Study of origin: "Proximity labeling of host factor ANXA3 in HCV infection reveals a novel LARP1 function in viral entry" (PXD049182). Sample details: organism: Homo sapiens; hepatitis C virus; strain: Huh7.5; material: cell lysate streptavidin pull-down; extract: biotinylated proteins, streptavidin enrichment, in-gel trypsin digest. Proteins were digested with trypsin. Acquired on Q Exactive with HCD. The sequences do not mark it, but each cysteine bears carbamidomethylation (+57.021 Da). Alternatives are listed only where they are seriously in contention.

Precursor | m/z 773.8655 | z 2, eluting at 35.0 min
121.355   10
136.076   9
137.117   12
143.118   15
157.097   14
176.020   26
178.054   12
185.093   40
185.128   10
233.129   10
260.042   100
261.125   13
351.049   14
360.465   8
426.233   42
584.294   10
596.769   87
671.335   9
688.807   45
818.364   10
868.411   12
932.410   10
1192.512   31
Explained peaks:
  185.128 y1+ +R(+10.01)
  426.233 y4+ +PGS
  584.294 y6+ +SA
  671.335 y7+ +S
  818.364 y8+ +M(+15.99)
  932.410 y9+ +N
  1192.512 y11+ +PY
  596.769 y11++
  688.807 y13++ +PS
  868.411 y9-CH4SO+
  143.118 a2+
  157.097 internal PS-CO
  185.093 internal PS
  233.129 internal PY-CO
  261.125 internal PY
  136.076 Imm-Y
ID: GLPSPYNM(+15.99)SSAPGSR(+10.01)
Match confidence: 0.99
Cleavages seen: 8 of 14
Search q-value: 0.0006
Protein match: Desmoplakin (DSP, P15924)
Residues the ladder does not order: G1-L2, P3-S4, P5-Y6, S10-A11, P12-S14